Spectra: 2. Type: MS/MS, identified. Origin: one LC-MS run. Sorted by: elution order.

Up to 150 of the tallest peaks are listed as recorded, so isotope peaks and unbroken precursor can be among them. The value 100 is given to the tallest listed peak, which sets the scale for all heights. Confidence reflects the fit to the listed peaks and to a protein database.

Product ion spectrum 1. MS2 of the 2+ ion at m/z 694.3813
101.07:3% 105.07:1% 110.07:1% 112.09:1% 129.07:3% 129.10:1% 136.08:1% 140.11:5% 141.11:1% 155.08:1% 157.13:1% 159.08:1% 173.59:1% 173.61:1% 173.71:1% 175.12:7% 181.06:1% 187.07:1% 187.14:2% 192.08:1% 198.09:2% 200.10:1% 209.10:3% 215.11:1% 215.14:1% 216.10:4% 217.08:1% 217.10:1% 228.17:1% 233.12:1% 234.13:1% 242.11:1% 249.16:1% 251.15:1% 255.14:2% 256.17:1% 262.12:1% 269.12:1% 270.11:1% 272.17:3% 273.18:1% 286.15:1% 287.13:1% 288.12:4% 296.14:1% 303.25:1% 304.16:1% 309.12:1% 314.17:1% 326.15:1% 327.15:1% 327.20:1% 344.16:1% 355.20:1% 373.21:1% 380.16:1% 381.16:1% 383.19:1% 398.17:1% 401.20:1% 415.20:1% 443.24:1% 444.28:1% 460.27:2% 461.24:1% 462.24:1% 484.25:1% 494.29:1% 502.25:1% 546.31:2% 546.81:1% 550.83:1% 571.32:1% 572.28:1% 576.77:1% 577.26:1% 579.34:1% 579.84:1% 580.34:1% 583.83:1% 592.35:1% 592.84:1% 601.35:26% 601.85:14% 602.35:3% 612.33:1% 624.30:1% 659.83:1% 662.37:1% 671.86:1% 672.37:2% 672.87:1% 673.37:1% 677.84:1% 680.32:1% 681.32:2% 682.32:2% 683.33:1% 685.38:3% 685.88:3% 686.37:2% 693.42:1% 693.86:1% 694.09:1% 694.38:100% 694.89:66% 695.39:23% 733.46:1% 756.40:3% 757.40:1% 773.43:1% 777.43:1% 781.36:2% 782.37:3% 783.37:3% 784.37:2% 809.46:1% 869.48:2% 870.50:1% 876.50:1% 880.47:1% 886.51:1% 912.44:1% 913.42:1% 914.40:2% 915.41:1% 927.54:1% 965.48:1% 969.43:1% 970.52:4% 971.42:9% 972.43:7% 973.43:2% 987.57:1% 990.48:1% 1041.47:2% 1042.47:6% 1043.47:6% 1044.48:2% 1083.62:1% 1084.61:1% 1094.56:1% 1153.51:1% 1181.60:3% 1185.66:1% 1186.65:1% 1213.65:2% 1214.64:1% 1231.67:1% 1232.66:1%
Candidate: ADTLTLK(prop)ERER
Probability correct: 0.90
Modifications: propionylation on K7
Formula: C58H102N18O21
Error: +1.0 ppm
Matched peaks:
| m/z | ion |
|---|---|
| 694.38 | precursor^2 |
| 694.89 | precursor^2 iso1 |
| 601.35 | y9^2 |
| 695.39 | precursor^2 iso2 |
| 601.85 | y9^2 iso1 |
| 175.12 | y1 |
| 288.12 | b3 |
| 602.35 | y9^2 iso2 |
| 685.38 | precursor-H2O^2 |
| 756.40 | y5-NH3 |
| 685.88 | precursor-H2O^2 iso1 |
| 869.48 | y6-NH3 |
| 460.27 | y3 |
| 1213.65 | b10 |
| 187.14 | int. TL-CO |
| 572.28 | y4-NH3 |
| 270.11 | b3-H2O |
| 987.57 | y7 |
| 112.09 | imm(R-NH3) |
| 1214.64 | b10 iso1 |
| 187.07 | b2 |
| 1185.66 | a10 |
| 287.13 | y2-NH3 |
| 484.25 | b5-H2O |
| 592.35 | y9-H2O^2 |
| 757.40 | y5-NH3 iso1 |
| 304.16 | y2 |
| 1083.62 | y8-NH3 |
| 383.19 | b4-H2O |
| 215.14 | int. TL |
| 494.29 | y7^2 |
| 1084.61 | b9 |
| 443.24 | y3-NH3 |
| 886.51 | y6 |
| 773.43 | y5 |
| 502.25 | b5 |
| 159.08 | a2 |
| 286.15 | y2-H2O |
| 373.21 | a4 |
| 592.84 | y9-NH3^2 |
| 550.83 | y8^2 |
| 401.20 | b4 |
| 314.17 | int. K(prop)E |
| 415.20 | int. ERE |

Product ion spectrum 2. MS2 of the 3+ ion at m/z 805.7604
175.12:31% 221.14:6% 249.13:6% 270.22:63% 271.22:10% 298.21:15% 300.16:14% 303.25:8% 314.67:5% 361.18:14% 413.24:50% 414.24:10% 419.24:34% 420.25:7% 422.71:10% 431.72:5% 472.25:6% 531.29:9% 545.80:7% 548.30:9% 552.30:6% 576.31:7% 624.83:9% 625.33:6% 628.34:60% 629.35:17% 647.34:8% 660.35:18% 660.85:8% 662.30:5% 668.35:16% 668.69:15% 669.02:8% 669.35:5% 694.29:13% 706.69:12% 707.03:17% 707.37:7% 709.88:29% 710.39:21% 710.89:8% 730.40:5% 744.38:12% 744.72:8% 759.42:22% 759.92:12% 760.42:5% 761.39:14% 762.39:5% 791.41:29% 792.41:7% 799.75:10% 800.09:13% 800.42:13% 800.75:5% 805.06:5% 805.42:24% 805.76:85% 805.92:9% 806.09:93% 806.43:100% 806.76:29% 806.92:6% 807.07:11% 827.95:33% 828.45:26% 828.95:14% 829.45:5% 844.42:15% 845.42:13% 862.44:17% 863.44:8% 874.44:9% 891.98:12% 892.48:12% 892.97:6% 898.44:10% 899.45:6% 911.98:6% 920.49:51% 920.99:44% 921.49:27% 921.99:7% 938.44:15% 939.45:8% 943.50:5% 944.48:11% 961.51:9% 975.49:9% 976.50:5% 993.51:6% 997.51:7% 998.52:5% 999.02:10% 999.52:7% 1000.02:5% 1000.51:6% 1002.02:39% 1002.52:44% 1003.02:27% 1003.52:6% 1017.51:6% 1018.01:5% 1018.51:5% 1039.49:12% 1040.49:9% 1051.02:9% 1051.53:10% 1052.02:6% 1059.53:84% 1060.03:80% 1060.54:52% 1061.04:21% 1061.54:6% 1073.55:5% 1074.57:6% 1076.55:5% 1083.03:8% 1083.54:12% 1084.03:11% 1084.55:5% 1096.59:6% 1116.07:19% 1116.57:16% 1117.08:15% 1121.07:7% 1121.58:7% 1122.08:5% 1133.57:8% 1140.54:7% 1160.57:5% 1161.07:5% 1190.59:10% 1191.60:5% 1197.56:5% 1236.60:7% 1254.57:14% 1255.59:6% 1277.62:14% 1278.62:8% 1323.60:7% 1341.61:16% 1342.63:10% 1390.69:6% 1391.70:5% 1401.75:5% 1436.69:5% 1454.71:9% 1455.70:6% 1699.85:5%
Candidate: K(prop)LDYGQHVVAGTPGRVFDMIR
Probability correct: 0.90
Modifications: propionylation on K1
Formula: C108H171N31O30S
Error: +2.7 ppm
Matched peaks:
| m/z | ion |
|---|---|
| 806.43 | precursor^3 iso2 |
| 806.09 | precursor^3 iso1 |
| 805.76 | precursor^3 |
| 1059.53 | y19^2 |
| 1060.03 | y19^2 iso1 |
| 270.22 | a2 |
| 1060.54 | y19^2 iso2 |
| 920.49 | y17^2 |
| 413.24 | b3 |
| 920.99 | y17^2 iso1 |
| 1002.52 | y18^2 iso1 |
| 1002.02 | y18^2 |
| 419.24 | y3 |
| 827.95 | y15^2 |
| 175.12 | y1 |
| 806.76 | precursor^3 iso3 |
| 709.88 | y13^2 |
| 921.49 | y17^2 iso2 |
| 1003.02 | y18^2 iso2 |
| 828.45 | y15^2 iso1 |
| 759.42 | y14^2 |
| 710.39 | y13^2 iso1 |
| 1061.04 | y19^2 iso3 |
| 1116.07 | y20^2 |
| 660.35 | y12^2 |
| 707.03 | y19^3 iso1 |
| 1116.57 | y20^2 iso1 |
| 668.35 | y18^3 |
| 1117.08 | y20^2 iso2 |
| 668.69 | y18^3 iso1 |
| 298.21 | b2 |
| 761.39 | b6 |
| 828.95 | y15^2 iso2 |
| 800.09 | precursor-H2O^3 iso1 |
| 800.42 | precursor-H2O^3 iso2 |
| 892.48 | y16^2 iso1 |
| 759.92 | y14^2 iso1 |
| 891.98 | y16^2 |
| 706.69 | y19^3 |
| 744.38 | y20^3 |
| 898.44 | b7 |
| 999.02 | b18^2 |
| 414.24 | b3 iso1 |
| 1051.53 | y19-NH3^2 iso1 |
| 799.75 | precursor-H2O^3 |
| 271.22 | a2 iso1 |
| 624.83 | y11^2 |
| 1051.02 | y19-NH3^2 |
| 710.89 | y13^2 iso2 |
| 744.72 | y20^3 iso1 |
| 660.85 | y12^2 iso1 |
| 669.02 | y18^3 iso2 |
| 576.31 | b4 |
| 707.37 | y19^3 iso2 |
| 921.99 | y17^2 iso3 |
| 997.51 | b8 |
| 999.52 | b18^2 iso1 |
| 420.25 | y3 iso1 |
| 545.80 | y9^2 |
| 1003.52 | y18^2 iso3 |
| 1052.02 | y19-NH3^2 iso2 |
| 625.33 | y11^2 iso1 |
| 911.98 | y17-NH3^2 |
| 899.45 | b7 iso1 |
| 993.51 | y18-NH3^2 |
| 1096.59 | b9 |
| 1000.02 | b18^2 iso2 |
| 829.45 | y15^2 iso3 |
| 760.42 | y14^2 iso2 |
| 1073.55 | y9-NH3 |
| 669.35 | y18^3 iso3 |
| 800.75 | precursor-H2O^3 iso3 |
| 1401.75 | y13-NH3 |
| 998.52 | b8 iso1 |
| 762.39 | b6 iso1 |

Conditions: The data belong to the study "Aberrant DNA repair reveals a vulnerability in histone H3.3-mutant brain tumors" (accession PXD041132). Origin (species): Homo sapiens. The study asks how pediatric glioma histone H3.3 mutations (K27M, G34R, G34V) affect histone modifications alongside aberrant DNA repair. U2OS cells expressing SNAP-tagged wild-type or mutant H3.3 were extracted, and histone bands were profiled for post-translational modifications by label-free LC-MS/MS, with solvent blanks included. Conditions of this sample: strain: U2OS; material: cells (histone gel bands from total extract). The sample was digested using trypsin. Fragmentation by HCD; spectra measured on Q Exactive HF.